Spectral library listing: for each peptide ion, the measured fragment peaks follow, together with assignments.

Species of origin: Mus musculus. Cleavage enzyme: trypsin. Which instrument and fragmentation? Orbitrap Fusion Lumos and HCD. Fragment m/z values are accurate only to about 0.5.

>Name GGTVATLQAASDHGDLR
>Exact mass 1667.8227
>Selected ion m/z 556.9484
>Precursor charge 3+
288.23|100 y2
941.47|80 y9
269.14|77
207.17|76
870.41|71 y8
539.36|66
526.60|63
678.02|60 y13^2+
878.40|57
414.83|56
597.37|47 y5
535.37|43 y10^2+
642.42|42 y12^2+
216.13|41 b3
591.95|39 y11^2+
244.19|39
442.48|38
187.16|36
1069.49|35 y10
869.49|35
547.98|34
799.38|33 y7
147.18|32
297.19|31 b4-H2O
173.22|31
315.21|29 b4
444.25|29
712.43|28 y6
471.34|27 y9^2+
175.20|27 y1
879.42|25
711.39|25 b8-NH3
198.16|25 b3-H2O
183.16|25
460.27|24 y4
871.42|24 y8 isotope
942.41|24 y9 isotope
268.14|23
414.16|23
669.32|23
343.20|22
443.40|22
204.24|21
341.18|21
215.15|20
713.35|20
800.35|20 y7 isotope
551.38|20
155.12|19
679.21|18
668.68|18
344.24|18
242.21|18
171.09|18
201.13|18
507.25|18
513.14|17
723.07|17
298.21|17
170.08|17
518.92|17
289.22|17
527.40|16
632.38|16
Certainty: 0.99

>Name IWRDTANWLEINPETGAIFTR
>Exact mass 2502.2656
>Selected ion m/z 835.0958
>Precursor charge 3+
991.51|100 y9
992.55|47 y9 isotope
1285.63|40 b10
1105.56|36 y10
857.45|32 b7
1043.53|31 b8
1286.65|29 b10 isotope
159.15|29 imm(W)
765.47|29 y7
522.43|20 b8^2+
508.46|20
1044.54|19 b8 isotope
496.49|18 y9^2+
664.40|18 y6
1106.57|17 y10 isotope
1116.51|16
513.83|16
1156.62|14 b9
858.47|13 b7 isotope
766.46|13 y7 isotope
894.49|13 y8
1218.64|12 y11
993.53|12
1015.52|12 a8 or y18-H2O^2+
536.36|11 y4
227.17|10
1128.61|10 a9
1157.60|9 b9 isotope
1513.81|9 b12 isotope
1347.70|9 y12
487.40|9
1107.57|8
556.41|8
1512.84|8 b12
570.30|8
1219.58|8 y11 isotope
743.45|8 b6
1117.53|8
423.27|7 y3
1016.53|7
272.21|7 a2
895.55|7 y8 isotope
243.17|7
456.31|7 b3
1348.66|7 y12 isotope
1257.66|7
199.17|7
429.41|7 b7^2+
1287.57|7
228.20|7
571.31|7
607.33|6 y5
1088.56|6 y10-NH3
665.41|6
215.20|6
175.16|6 y1
744.36|6
578.65|6
634.63|6
499.97|6
974.50|6 y9-NH3
635.36|6
930.49|5
197.22|5
Certainty: 0.99